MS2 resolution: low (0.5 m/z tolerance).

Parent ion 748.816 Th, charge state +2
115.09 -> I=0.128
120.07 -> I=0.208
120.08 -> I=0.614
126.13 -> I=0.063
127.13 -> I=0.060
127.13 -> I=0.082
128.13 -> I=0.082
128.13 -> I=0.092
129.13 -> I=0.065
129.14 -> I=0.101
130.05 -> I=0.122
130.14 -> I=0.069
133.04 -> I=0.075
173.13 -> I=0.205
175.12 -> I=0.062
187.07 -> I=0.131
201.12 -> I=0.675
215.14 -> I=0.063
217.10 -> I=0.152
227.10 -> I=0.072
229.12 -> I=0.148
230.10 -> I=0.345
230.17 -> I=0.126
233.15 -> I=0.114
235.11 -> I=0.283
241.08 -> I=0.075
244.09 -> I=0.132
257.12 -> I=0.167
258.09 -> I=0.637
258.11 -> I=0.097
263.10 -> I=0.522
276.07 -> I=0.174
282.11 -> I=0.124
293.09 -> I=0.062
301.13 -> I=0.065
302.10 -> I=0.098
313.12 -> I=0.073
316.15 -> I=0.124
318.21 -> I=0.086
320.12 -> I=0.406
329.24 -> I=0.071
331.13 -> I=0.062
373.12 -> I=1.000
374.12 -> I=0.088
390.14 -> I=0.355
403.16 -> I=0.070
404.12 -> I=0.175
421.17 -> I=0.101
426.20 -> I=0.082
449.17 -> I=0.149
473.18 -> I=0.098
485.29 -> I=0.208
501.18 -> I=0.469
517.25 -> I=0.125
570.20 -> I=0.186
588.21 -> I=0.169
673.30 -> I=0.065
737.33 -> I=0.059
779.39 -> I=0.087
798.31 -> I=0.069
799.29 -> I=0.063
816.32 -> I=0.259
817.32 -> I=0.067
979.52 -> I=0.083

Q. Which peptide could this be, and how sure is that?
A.
1. EY(+79.97)QS(+79.97)QIALQEK | 0.90

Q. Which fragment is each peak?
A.
373.12: b2
258.09: y2-H2O
501.18: b3
570.20: b4-H3PO4 or y5-H2O
404.12: y3
276.07: y2
588.21: y5
517.25: y4
130.05: y1-NH3
129.14: y1-H2O
473.18: a3
374.12: b2 13C

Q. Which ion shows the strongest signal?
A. The identity of the m/z 373.12 peak is b2: the first 2 residues (EY), charge 1+.

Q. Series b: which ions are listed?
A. b2 and b3.

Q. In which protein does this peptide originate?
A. Testis-specific gene 10 protein (Tsga10, Q6NY15), residues 578 to 588.

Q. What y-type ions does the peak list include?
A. y2, y3, y4 and y5.